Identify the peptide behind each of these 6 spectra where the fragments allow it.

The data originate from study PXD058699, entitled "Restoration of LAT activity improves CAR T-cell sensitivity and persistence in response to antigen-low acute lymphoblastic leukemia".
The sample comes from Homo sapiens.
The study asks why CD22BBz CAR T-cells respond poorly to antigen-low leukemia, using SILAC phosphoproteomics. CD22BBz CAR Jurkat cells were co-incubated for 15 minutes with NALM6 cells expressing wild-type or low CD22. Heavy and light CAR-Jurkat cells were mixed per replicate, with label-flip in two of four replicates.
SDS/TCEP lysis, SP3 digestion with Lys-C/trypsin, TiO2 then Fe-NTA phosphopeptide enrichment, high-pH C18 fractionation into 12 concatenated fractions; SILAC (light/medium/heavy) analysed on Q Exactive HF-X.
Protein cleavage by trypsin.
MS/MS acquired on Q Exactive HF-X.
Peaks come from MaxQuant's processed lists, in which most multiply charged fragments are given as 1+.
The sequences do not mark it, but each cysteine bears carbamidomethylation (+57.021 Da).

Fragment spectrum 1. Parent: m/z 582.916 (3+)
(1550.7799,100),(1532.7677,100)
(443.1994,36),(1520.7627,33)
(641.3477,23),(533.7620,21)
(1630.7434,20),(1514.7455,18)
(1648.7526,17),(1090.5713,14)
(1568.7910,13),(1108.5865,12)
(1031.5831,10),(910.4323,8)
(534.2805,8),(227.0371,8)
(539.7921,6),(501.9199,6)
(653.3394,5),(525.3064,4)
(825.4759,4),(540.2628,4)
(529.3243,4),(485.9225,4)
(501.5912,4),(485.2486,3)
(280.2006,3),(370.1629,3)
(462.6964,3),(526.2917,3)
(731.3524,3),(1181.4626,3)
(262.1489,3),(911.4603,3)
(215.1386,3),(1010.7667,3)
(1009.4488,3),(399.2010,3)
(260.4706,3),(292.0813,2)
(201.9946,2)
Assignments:
ion	m/z
y2	262.1489
y6²⁺	370.1629
b4	443.1994
b5	540.2628
b6	653.3394
y6-H3PO4	641.3477
b9-H3PO4	910.4323
Putative peptide: RGNDPLTSS(ph)PGRS(ph)SR
Conf.: 50%
Lower-ranked matches: RGNDPLT(ph)SSPGRS(ph)SR (15%); RGNDPLTSS(ph)PGRSS(ph)R (10%); RGNDPLTS(ph)SPGRS(ph)SR (10%)
Same sequence; the site is what is uncertain.
From protein: DNA replication licensing factor MCM2 (MCM2, P49736)
Precursor neutral mass: 1745.726 Da

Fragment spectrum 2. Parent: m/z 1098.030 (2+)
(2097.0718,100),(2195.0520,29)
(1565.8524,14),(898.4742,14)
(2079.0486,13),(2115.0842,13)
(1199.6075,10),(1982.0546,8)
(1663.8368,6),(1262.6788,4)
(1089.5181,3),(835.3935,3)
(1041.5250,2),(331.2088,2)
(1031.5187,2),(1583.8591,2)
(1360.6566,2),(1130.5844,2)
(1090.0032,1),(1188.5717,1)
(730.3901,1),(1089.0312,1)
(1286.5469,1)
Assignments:
ion	m/z
y3	331.2088
y7	730.3901
y9	898.4742
y13	1360.6566
y15	1663.8368
b7	835.3935
b9	1031.5187
b10	1130.5844
y13-H3PO4	1262.6788
y15-H3PO4	1565.8524
y19-H3PO4	1982.0546
b11-H3PO4	1199.6075
precursor-H2O²⁺	1089.0312
precursor-NH3²⁺	1089.5181
precursor	2195.0520
Putative peptide: DTSLDFRPVVS(ph)PANGVEGVR
Conf.: 90%
Lower-ranked matches: none close
PTMs: phosphorylation on S11
Elemental formula: C91H148N27O34P
Calculated mass: 2194.0420 Da
From protein: RING finger protein 214 (RNF214, Q8ND24)
Precursor neutral mass: 2194.045 Da

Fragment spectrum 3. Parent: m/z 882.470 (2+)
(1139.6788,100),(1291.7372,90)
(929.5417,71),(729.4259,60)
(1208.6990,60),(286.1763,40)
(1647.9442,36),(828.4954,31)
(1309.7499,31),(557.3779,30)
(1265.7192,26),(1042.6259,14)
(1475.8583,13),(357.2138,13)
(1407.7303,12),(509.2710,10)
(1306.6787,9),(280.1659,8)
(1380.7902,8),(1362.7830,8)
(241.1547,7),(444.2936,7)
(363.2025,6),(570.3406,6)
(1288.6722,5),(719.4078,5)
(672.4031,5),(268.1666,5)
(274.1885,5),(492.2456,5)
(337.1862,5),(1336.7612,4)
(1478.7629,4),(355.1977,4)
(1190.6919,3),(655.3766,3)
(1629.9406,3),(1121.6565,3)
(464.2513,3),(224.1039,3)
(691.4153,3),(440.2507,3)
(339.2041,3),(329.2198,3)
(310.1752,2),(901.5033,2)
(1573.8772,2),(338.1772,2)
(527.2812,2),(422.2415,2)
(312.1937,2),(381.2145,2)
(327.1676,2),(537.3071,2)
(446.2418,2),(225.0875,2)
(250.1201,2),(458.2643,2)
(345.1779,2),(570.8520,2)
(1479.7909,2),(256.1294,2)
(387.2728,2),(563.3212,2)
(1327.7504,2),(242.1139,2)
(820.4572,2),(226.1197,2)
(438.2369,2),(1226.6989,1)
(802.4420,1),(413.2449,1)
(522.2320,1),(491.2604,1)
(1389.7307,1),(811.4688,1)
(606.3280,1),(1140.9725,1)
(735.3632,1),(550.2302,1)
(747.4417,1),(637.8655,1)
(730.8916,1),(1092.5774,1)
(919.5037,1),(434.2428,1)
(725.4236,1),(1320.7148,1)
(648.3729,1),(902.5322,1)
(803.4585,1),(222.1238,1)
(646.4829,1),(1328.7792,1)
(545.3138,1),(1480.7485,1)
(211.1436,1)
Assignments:
ion	m/z
y2	274.1885
y3	387.2728
y4	444.2936
y5	557.3779
y6	672.4031
y7	729.4259
y8	828.4954
y9	929.5417
y10	1042.6259
y11	1139.6788
y11²⁺	570.3406
y12	1306.6787
y13	1407.7303
y14	1478.7629
b3	286.1763
b4	357.2138
b5	458.2643
y6-NH3	655.3766
y8-NH3	811.4688
y12-H3PO4	1208.6990
y12-H2O	1288.6722
y13-H3PO4	1309.7499
y14-H3PO4	1380.7902
y15-H3PO4²⁺	747.4417
b3-H2O	268.1666
b4-H2O	339.2041
b5-H2O	440.2507
b6-H3PO4	527.2812
a4	329.2198
internal PI	211.1436
internal PIT	312.1937
Putative peptide: TALATS(ph)PITVGDLGIVR
Conf.: 99%
Lower-ranked matches: none close
PTMs: phosphorylation on S6
Elemental formula: C74H131N20O27P
Calculated mass: 1762.9230 Da
From protein: Probable splicing factor YJU2B (YJU2B, P13994)
Precursor neutral mass: 1762.925 Da

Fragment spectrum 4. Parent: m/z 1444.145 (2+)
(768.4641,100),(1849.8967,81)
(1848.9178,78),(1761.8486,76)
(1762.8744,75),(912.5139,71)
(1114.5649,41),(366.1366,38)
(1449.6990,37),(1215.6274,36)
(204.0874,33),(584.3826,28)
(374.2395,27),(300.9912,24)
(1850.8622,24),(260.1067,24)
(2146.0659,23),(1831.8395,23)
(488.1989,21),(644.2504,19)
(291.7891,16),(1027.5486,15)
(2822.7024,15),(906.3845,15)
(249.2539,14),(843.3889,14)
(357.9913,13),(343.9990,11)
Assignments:
ion	m/z
y4	374.2395
y6	584.3826
y8	768.4641
y10	912.5139
y11	1027.5486
y12	1114.5649
y13	1215.6274
y15	1449.6990
y18	1761.8486
y19	1848.9178
y22	2146.0659
b2	260.1067
b4	488.1989
y19-NH3	1831.8395
b6-H3PO4	644.2504
Putative peptide: MQNNSS(ph)PSISPNTSFTSDGSPSPLGGIK
Conf.: 70%
Lower-ranked matches: MQNNS(ph)SPSISPNTSFTSDGSPSPLGGIK (15%)
Same sequence; the site is what is uncertain.
From protein: 5'-3' exoribonuclease 2 (XRN2, Q9H0D6)
Precursor neutral mass: 2886.275 Da

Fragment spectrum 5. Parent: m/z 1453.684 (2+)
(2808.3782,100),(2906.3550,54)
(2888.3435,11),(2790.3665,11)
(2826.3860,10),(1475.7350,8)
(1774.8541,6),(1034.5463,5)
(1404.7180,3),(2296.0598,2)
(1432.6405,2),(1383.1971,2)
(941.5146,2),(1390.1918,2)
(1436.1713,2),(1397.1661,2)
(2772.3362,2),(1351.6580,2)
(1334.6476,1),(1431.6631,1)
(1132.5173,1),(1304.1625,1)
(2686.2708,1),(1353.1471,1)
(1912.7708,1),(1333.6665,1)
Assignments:
ion	m/z
y8	941.5146
y14	1475.7350
y17	1774.8541
y21	2296.0598
b10	1132.5173
y25-H2O	2686.2708
b10-H3PO4	1034.5463
b13-H3PO4	1333.6665
precursor-H3PO4²⁺	1404.7180
Putative peptide: MAPTPIPTRS(ph)PSDSSTASTPVAEQIER
Conf.: 50%
Lower-ranked matches: MAPT(ph)PIPTRSPSDSSTASTPVAEQIER (5%)
Same sequence; the site is what is uncertain.
Precursor neutral mass: 2905.353 Da

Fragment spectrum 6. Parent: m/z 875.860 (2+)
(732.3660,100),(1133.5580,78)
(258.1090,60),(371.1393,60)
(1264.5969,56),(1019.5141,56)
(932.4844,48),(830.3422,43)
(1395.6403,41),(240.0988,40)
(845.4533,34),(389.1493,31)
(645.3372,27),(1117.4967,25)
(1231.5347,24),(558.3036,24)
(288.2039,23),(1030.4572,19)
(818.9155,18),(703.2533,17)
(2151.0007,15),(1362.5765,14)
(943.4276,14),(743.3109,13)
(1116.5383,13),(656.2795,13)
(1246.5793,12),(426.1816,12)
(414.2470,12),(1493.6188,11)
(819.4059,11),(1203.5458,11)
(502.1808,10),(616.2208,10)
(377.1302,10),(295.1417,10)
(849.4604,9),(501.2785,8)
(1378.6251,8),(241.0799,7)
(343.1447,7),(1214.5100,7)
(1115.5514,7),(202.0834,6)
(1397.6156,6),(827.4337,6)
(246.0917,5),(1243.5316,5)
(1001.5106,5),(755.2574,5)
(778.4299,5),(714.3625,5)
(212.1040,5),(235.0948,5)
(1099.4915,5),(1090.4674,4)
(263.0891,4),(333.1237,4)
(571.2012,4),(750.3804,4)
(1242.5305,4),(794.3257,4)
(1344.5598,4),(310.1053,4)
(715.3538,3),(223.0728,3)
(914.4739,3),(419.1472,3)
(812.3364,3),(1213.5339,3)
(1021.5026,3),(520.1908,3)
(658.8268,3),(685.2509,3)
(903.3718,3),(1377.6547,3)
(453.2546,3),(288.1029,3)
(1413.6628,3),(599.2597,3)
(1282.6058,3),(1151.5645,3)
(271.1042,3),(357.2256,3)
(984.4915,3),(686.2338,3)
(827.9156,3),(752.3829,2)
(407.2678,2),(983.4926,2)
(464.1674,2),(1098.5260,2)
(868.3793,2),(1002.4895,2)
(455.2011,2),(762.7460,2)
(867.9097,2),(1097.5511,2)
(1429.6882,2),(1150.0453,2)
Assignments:
ion	m/z
y2	288.2039
y3	455.2011
y5	599.2597
y6	656.2795
y7	743.3109
y8	830.3422
y9	943.4276
y10	1030.4572
y11	1117.4967
y12	1231.5347
y13	1362.5765
y14	1493.6188
b2	258.1090
b3	389.1493
b4	520.1908
y3-H3PO4	357.2256
y4-H3PO4	414.2470
y5-H3PO4	501.2785
y6-H3PO4	558.3036
y7-H3PO4	645.3372
y8-H3PO4	732.3660
y8-H2O	812.3364
y9-H3PO4	845.4533
y10-H3PO4	932.4844
y11-H3PO4	1019.5141
y11-H2O	1099.4915
y12-H3PO4	1133.5580
y12-H2O	1213.5339
y12-NH3	1214.5100
y13-H3PO4	1264.5969
y13-H2O	1344.5598
y14-H3PO4	1395.6403
b2-H2O	240.0988
b2-NH3	241.0799
b3-H2O	371.1393
b4-H2O	502.1808
b5-H2O	616.2208
b6-H2O	703.2533
b8-H2O	903.3718
internal NS	202.0834
internal MM-CO	235.0948
internal MN	246.0917
internal MM	263.0891
internal MNS	333.1237
internal MMN	377.1302
internal MMNS	464.1674
Putative peptide: EQMMNSSISSGSGS(ph)LR
Conf.: 99%
Lower-ranked matches: none close
PTMs: phosphorylation on S14
Elemental formula: C64H112N21O30PS2
Calculated mass: 1749.7063 Da
From protein: Disks large homolog 1 (DLG1, Q12959)
Precursor neutral mass: 1749.705 Da